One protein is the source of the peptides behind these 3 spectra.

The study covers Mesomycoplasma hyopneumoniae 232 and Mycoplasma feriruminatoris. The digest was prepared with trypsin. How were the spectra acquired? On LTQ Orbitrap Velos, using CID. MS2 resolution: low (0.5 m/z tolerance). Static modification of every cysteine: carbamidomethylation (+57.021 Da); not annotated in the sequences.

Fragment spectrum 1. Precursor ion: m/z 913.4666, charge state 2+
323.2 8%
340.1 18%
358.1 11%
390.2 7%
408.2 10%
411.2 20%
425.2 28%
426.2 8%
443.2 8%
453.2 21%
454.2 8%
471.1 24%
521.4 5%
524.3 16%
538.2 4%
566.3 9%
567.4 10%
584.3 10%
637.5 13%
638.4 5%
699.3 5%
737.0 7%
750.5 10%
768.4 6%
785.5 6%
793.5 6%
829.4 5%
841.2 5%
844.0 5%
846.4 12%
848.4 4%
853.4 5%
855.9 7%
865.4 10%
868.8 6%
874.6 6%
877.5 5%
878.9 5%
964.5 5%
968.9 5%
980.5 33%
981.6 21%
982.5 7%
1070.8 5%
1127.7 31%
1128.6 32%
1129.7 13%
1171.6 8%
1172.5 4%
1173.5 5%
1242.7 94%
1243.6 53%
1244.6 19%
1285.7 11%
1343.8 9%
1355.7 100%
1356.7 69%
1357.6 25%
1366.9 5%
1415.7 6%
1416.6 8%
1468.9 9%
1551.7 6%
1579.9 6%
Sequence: ENNIIDFDDLLLYTK
Conf.: near certain
Peak labels:
y3 411.2
y4 524.3
y5 637.5
y6 750.5
y7 865.4
y8 980.5
y9 1127.7
y10 1242.7
y11 1355.7
y12 1468.9
b3 358.1
b4 471.1
b5 584.3
b6 699.3
b7 846.4
b12 1415.7
y7-NH3 848.4
b3-H2O 340.1
b4-H2O 453.2
b5-H2O 566.3
b5-NH3 567.4
b7-NH3 829.4
b10-H2O 1171.6
a4 443.2
y5 M+1 638.4
y8 M+1 981.6
y10 M+1 1243.6
y11 M+1 1356.7

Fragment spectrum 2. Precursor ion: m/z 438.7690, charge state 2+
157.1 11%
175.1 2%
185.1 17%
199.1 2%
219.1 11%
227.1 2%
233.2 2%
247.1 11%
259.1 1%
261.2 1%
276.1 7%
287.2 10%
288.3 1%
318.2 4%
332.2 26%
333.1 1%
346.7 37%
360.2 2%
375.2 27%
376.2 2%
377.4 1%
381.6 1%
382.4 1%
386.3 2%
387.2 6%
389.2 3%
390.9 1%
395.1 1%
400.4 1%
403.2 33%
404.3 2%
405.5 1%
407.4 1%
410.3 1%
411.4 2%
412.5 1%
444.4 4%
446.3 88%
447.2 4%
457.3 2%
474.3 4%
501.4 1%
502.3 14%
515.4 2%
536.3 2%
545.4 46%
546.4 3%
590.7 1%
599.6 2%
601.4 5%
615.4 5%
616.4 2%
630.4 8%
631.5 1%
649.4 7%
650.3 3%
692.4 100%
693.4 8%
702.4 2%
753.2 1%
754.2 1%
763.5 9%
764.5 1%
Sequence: LAFVAVTR
Conf.: near certain
Peak labels:
y2 276.1
y3 375.2
y4 446.3
y5 545.4
y6 692.4
y6 2+ 346.7
y7 763.5
b2 185.1
b3 332.2
b5 502.3
b6 601.4
a4 403.2
a5 474.3
y1-H2O or a2 157.1
y3 M+1 376.2
y4 M+1 447.2
y5 M+1 546.4
y6 M+1 693.4
y7 M+1 764.5

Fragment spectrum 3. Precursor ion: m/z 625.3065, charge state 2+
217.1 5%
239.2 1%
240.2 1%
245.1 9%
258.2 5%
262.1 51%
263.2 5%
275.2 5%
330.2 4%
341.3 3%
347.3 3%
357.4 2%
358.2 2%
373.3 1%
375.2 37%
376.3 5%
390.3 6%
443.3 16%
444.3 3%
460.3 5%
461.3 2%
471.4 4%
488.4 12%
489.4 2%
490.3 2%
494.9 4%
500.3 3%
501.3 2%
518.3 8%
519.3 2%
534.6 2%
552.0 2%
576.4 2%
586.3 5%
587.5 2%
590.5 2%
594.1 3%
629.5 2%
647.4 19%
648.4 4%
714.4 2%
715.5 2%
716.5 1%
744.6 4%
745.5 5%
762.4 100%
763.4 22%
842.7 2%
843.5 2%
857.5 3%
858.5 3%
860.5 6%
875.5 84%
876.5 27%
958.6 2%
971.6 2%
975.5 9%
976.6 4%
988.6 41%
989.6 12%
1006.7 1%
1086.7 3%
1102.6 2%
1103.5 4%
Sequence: FNIIDEQDQK
Conf.: near certain
Peak labels:
y2 275.2
y3 390.3
y4 518.3
y5 647.4
y6 762.4
y7 875.5
y8 988.6
y8 2+ 494.9
b2 262.1
b3 375.2
b4 488.4
b7 860.5
b8 975.5
b9 1103.5
y2-NH3 258.2
y4-H2O 500.3
y7-H2O 857.5
y7-NH3 858.5
b2-NH3 245.1
b3-NH3 358.2
b4-NH3 471.4
b5-NH3 586.3
b6-H2O 714.4
b7-NH3 843.5
b9-NH3 1086.7
a3 347.3
a4 460.3
b3 M+1 376.3
b4 M+1 489.4
y4 M+1 519.3
y5 M+1 648.4
y6 M+1 763.4
y7 M+1 876.5
b8 M+1 976.6
y8 M+1 989.6

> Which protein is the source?
DNA 3'-5' helicase (pcrA, Q600N7, Mesomycoplasma hyopneumoniae).

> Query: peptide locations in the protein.
FNIIDEQDQK (134-143), ENNIIDFDDLLLYTK (212-226), LAFVAVTR (642-649).

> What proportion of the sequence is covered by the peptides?
4% (33 of 769 residues).